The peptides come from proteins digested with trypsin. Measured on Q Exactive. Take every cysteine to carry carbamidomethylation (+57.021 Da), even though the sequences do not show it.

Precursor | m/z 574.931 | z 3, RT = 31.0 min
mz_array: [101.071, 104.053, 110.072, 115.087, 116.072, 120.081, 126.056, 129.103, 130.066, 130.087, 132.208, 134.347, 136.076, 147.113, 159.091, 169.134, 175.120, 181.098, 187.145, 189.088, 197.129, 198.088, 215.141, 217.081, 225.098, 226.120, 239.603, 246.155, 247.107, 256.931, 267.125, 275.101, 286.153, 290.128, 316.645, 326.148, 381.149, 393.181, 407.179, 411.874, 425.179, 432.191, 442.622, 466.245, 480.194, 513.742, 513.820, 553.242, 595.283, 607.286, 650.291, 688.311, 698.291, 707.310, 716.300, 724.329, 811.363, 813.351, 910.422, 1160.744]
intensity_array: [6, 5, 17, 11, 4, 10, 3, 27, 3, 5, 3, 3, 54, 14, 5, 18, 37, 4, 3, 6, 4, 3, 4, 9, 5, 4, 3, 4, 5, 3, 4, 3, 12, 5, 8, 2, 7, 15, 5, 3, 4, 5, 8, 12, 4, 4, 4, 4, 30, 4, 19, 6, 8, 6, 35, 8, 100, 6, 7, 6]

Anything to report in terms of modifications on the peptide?
Yes. Modification entry: deamidation on N3.

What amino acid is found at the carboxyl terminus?
Arginine, i.e. R.

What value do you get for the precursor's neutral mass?
The m/z less the proton mass (1.00728), all multiplied by 3, is 1721.771 Da.

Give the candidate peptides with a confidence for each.
1) GAN(+0.98)HTAYPVSEEYQR	probable, 90%

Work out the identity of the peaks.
{"175.12": "y1+", "466.25": "y3+", "595.28": "y4+", "724.33": "y5+", "811.36": "y6+", "910.42": "y7+", "381.15": "b4+", "553.24": "b6+", "716.30": "b7+", "813.35": "b8+", "407.18": "b8++", "286.15": "y2-NH3+", "707.31": "y5-NH3+", "698.29": "b7-H2O+", "101.07": "a2+", "169.13": "int PV-CO", "189.09": "int SE-CO", "197.13": "int PV", "217.08": "int SE", "425.18": "int AN(+0.98)HT", "110.07": "Imm-H", "136.08": "Imm-Y"}

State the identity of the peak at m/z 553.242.
m/z 553.242 = b6+; the first 6 residues (GANHTA), charge 1+.